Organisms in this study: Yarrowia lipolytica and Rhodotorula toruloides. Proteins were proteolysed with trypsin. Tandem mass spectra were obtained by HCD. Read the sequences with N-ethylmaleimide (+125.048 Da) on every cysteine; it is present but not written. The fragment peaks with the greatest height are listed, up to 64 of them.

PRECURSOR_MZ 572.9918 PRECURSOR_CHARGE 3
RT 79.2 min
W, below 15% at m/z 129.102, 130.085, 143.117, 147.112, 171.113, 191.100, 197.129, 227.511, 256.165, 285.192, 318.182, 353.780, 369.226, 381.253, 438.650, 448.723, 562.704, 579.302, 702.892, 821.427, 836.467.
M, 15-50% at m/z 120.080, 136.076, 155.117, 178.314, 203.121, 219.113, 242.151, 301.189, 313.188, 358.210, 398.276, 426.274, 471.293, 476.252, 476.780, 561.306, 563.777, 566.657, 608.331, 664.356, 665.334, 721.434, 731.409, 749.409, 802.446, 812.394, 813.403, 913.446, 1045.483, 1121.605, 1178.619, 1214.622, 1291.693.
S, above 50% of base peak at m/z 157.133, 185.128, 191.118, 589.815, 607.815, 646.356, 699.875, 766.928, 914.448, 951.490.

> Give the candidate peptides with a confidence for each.
LAAGILGGLDDIHIGPGK (99%)

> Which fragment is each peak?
{"129.102": "y1-18", "130.085": "y1-17", "143.117": "GI-28 internal", "147.112": "y1", "157.133": "a2", "171.113": "GI internal", "185.128": "b2", "242.151": "AGI internal", "256.165": "b3", "285.192": "a4", "301.189": "y3", "313.188": "b4", "358.210": "y4", "398.276": "a5", "426.274": "b5", "471.293": "y5", "476.252": "y9^2", "561.306": "y11^2", "589.815": "y12^2", "646.356": "y13^2", "702.892": "y14^2", "721.434": "y7", "731.409": "y15^2", "766.928": "y16^2", "802.446": "y17^2", "836.467": "y8", "951.490": "y9", "1121.605": "y11", "1178.619": "y12", "1291.693": "y13"}

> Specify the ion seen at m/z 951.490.
The annotation at m/z 951.490 is y9, which stands for the last 9 residues (DDIHIGPGK), charge 1+.

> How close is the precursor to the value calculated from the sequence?
The expected m/z is 572.9929, making the error -2.0 ppm.